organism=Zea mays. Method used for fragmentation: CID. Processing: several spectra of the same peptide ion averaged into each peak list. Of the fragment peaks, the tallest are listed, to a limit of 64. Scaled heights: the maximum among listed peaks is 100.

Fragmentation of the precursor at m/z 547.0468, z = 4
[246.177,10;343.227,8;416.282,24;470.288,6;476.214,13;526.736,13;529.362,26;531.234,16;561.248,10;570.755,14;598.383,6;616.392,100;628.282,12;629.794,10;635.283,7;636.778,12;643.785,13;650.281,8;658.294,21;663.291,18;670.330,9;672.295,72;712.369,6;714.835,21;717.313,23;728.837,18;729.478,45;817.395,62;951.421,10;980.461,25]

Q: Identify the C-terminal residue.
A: Lysine, symbol K.

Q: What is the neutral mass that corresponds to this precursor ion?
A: Take the m/z, subtract 1.00728, multiply what remains by 4, and you get 2184.158 Da.

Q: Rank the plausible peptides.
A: {"ATDKDWPHTSFGILSLGLVK": "99%"}

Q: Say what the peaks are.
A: 246.177 y2, 416.282 y4, 529.362 y5, 616.392 y6, 729.478 y7, 531.234 b5, 717.313 b6, 951.421 b8, 476.214 b8(2+), 526.736 b9(2+), 643.785 b11(2+), 672.295 b12(2+), 728.837 b13(2+), 598.383 y6-H2O, 561.248 b10-H2O(2+), 663.291 b12-H2O(2+)

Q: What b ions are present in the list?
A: b5, b6, b8, b9, b11, b12 and b13.

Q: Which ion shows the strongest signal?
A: m/z 616.392 is due to y6, that is, the last 6 residues (SLGLVK), charge 1+.